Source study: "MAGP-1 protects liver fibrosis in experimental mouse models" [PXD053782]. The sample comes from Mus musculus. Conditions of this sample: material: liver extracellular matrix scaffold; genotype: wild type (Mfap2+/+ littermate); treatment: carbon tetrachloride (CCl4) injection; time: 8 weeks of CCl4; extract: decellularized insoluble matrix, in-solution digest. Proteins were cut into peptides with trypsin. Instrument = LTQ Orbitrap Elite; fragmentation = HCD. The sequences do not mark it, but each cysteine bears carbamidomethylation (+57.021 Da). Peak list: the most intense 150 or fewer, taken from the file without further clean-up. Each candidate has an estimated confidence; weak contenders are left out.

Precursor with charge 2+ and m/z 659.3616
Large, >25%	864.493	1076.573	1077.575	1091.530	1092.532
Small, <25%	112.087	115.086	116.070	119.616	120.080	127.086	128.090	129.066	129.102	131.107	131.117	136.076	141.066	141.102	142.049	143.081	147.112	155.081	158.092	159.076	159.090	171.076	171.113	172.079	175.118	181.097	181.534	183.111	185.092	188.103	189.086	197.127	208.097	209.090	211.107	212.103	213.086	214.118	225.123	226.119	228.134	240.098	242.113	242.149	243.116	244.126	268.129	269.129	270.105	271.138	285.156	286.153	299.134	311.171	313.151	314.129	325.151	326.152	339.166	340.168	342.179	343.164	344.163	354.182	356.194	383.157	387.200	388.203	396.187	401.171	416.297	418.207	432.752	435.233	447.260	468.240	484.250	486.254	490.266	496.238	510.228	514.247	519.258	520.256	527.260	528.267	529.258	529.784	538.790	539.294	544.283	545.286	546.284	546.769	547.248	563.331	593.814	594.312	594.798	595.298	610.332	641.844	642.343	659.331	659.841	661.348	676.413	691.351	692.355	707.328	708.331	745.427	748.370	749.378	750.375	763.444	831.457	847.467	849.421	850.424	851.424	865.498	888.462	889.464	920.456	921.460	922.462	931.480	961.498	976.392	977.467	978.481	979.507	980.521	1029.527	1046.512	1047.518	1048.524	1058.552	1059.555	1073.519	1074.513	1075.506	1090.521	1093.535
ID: IQPDTSIKPYR (secure, 99%)
Modifications: none
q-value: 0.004
Peptide ends: one end was not made by the enzyme
Fragment ions: 112.09 (imm. R-NH3), 136.08 (imm. Y), 158.09 (y1-NH3), 175.12 (y1), 225.12 (b2-NH3), 242.15 (b2), 418.21 (y3-NH3), 432.75 (y7²⁺), 435.23 (y3), 490.27 (y8²⁺), 514.25 (internal PDTSI), 529.78 (y9-H2O²⁺), 538.79 (y9²⁺), 539.29 (y9²⁺ 13C), 563.33 (y4), 593.81 (y10-H2O²⁺), 594.31 (y10-H2O²⁺ 13C), 642.34 (internal PDTSIK), 676.41 (y5), 745.43 (y6-H2O), 763.44 (y6), 847.47 (y7-NH3), 864.49 (y7), 865.50 (y7 13C), 961.50 (y8-H2O), 979.51 (y8), 1058.55 (y9-H2O), 1059.56 (y9-NH3), 1076.57 (y9), 1077.58 (y9 13C)